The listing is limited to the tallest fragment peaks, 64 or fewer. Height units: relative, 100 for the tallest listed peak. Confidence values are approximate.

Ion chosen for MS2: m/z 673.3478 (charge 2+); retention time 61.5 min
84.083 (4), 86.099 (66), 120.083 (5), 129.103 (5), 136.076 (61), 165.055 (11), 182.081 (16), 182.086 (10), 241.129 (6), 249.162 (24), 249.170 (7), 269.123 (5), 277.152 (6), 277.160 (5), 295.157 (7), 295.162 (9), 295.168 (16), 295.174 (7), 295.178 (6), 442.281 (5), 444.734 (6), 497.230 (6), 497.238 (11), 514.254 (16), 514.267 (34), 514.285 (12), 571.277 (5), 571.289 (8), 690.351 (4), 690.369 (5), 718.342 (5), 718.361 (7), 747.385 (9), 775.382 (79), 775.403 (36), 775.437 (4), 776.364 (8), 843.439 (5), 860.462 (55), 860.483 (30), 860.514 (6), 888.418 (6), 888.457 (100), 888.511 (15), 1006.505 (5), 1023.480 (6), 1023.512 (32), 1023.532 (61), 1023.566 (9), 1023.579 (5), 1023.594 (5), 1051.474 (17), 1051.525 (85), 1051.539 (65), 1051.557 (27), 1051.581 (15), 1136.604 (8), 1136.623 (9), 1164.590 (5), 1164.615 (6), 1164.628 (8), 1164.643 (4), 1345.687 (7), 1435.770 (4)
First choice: RELDGFGLYLY
Estimated confidence: near certain
Other contenders: none
Mods: none; Monoisotopic mass: 1344.6714 Da; From protein: Cell division cycle protein 23 homolog (CDC23, Q9UJX2); Location: 165-175; Observed mass: 1344.681 Da; Order not shown by the fragments: R1-D4
Annotation: 86.099 imm(L/I); 120.083 imm(F); 136.076 imm(Y); 182.081 y1; 269.123 b2-NH3; 295.168 y2; 444.734 b8(2+); 497.238 b4-NH3; 514.267 b4; 571.289 b5; 718.361 b6; 747.385 a7; 775.382 b7; 775.403 y6; 888.457 b8; 1023.532 a9; 1051.525 b9; 1136.623 a10; 1164.615 b10; 1345.687 precursor

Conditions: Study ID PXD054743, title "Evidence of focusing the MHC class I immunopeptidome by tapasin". Species sampled: Homo sapiens. Experimental condition: strain: LCL 721.220; material: B-lymphoblast cell line; genotype: HLA-B*44:02 with tapasin; extract: MHC class I immunoaffinity purified peptides, acid eluted; fraction: 7. The peptides were analyzed without enzymatic digestion. Instrument used: TripleTOF 5600.